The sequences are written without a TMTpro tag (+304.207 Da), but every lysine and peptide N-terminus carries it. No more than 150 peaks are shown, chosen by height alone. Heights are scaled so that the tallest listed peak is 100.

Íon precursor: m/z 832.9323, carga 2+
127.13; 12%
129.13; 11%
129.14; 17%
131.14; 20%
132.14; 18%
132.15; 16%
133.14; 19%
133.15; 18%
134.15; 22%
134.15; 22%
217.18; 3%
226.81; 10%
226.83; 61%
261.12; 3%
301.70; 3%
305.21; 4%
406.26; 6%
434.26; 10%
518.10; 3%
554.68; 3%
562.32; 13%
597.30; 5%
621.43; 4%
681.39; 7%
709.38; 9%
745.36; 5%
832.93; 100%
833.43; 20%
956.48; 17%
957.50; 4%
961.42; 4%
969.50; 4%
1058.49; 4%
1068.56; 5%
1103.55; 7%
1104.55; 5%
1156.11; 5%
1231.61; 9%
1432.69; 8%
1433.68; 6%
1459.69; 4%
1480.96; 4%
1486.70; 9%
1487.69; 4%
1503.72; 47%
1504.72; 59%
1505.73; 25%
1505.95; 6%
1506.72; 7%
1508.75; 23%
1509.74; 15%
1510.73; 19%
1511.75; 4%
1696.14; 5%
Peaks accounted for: 127.13 [reporter] | 129.13 [reporter] | 129.14 [reporter] | 131.14 [reporter] | 132.14 [reporter] | 132.15 [reporter] | 133.14 [reporter] | 133.15 [reporter] | 134.15 [reporter] | 134.15 [reporter] | 305.21 [intact tag] | 406.26 [a1] | 434.26 [b1] | 562.32 [b2] | 597.30 [y5] | 681.39 [a3] | 709.38 [b3] | 832.93 [p++] | 833.43 [p++ 13C] | 956.48 [y8] | 969.50 [b5] | 1068.56 [b6] | 1103.55 [y9] | 1104.55 [y9 13C] | 1231.61 [y10]
ID: EQFPYVGTTYR
Est. probability: 99%
Elemental formula: C71[13C]7H114N16[15N]2O22 | Matched intensity: 53% | Backbone bonds with an ion: 5 of 10 | Residues whose order the peaks leave open: P4-Y5, G7-R11

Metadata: The enzyme used for digestion was trypsin. Source instrument: Orbitrap Fusion Lumos.